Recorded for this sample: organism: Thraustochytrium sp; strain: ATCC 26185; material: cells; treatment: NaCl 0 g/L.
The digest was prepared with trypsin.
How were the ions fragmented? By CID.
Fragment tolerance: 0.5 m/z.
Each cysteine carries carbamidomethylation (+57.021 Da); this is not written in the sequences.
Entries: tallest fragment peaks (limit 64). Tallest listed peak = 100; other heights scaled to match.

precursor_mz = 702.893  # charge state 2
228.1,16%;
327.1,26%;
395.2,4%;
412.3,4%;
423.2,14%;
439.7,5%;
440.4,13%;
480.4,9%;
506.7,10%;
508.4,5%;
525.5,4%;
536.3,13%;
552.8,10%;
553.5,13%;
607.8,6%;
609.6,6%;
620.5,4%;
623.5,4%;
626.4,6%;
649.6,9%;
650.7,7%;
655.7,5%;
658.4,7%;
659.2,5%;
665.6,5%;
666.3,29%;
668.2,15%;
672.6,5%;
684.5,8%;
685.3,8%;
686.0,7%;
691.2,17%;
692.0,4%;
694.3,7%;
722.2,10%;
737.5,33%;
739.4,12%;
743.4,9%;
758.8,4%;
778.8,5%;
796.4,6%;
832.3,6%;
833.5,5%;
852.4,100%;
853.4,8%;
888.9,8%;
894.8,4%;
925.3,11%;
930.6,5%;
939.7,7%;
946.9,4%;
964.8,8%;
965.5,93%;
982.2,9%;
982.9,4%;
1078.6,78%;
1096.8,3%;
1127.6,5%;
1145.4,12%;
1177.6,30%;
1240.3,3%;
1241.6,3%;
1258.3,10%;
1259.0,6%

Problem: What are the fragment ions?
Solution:
480.4	y4
666.3	y6 +GE
737.5	y7 +A
852.4	y8 +D
965.5	y9 +L
1078.6	y10 +L
1177.6	y11 +V
228.1	b2 +LN
327.1	b3 +V
440.4	b4 +L
553.5	b5 +L
668.2	b6 +D
739.4	b7 +A
796.4	b8 +G
925.3	b9 +E
1145.4	b11 +GY
536.3	b5-NH3
1127.6	b11-H2O
412.3	a4
525.5	a5
423.2	y3 or b4-NH3
853.4	y8 M+1

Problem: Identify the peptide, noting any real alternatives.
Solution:
- LNVLLDAGEGYLK: 99%

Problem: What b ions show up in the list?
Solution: b2, b3, b4, b5, b6, b7, b8, b9 and b11.

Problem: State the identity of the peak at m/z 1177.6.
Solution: You are looking at y11 at m/z 1177.6, which corresponds to the last 11 residues (VLLDAGEGYLK), charge 1+.